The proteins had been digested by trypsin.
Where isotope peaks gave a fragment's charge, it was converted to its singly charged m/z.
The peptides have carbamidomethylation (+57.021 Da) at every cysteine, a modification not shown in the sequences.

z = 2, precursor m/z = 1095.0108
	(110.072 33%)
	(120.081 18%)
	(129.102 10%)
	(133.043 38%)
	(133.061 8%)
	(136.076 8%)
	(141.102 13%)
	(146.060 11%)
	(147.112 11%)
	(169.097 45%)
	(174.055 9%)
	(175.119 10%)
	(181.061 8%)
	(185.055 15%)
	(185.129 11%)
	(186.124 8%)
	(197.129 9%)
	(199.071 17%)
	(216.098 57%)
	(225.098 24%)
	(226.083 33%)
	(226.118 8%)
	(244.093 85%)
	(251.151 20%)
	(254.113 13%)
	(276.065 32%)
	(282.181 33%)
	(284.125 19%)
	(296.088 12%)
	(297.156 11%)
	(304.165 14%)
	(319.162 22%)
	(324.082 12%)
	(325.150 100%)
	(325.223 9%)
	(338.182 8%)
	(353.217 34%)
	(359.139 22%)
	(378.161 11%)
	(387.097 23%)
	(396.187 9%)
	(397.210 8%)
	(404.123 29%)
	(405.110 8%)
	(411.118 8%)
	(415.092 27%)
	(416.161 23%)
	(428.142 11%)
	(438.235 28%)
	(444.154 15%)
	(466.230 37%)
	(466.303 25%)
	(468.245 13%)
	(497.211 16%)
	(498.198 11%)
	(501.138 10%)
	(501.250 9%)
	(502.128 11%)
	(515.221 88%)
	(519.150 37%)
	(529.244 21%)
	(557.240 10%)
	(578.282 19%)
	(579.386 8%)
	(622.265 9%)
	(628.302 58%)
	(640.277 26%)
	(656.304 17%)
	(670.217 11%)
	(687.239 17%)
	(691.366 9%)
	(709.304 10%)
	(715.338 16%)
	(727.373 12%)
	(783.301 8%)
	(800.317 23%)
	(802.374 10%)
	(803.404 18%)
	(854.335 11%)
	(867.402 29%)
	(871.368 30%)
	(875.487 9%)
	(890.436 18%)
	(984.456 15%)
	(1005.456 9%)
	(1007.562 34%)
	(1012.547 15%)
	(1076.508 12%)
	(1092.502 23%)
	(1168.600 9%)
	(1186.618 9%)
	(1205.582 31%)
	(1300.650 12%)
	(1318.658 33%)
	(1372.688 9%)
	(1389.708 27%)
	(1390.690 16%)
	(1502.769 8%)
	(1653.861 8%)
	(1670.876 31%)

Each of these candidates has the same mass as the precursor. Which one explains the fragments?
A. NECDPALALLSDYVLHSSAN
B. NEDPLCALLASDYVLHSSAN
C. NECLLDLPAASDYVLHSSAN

(A)

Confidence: near certain
Peak assignments:
515.22 → y5
244.09 → b2
628.30 → y6
216.10 → a2
169.10 → int(PA)
133.04 → immonium C(cam)
519.15 → b4
353.22 → int(PALA)
226.08 → b2-H2O
1318.66 → y12
110.07 → immonium H
282.18 → int(PAL)
276.07 → int(CD)
1205.58 → y11
1670.88 → y16
871.37 → b8
404.12 → b3
1389.71 → y13
466.30 → int(PALAL)
225.10 → int(HS)
800.32 → b7
1092.50 → y10
387.10 → b3-NH3
251.15 → int(LH)
284.13 → int(DPA)
890.44 → y8
687.24 → b6
497.21 → y5-H2O
984.46 → b9
444.15 → int(CDPA)
141.10 → int(PA-CO)
1300.65 → y12-H2O
727.37 → y7
498.20 → y5-NH3
185.13 → int(AL)
670.22 → b6-NH3
854.34 → b8-NH3
378.16 → y4
502.13 → b4-NH3
501.14 → b4-H2O
1005.46 → y9
1372.69 → y13-NH3
783.30 → b7-NH3
579.39 → int(PALALL)
1653.86 → y16-NH3
1502.77 → y14
136.08 → immonium Y
397.21 → int(DPAL)
405.11 → int(ECD)
338.18 → int(LHS)
133.06 → y1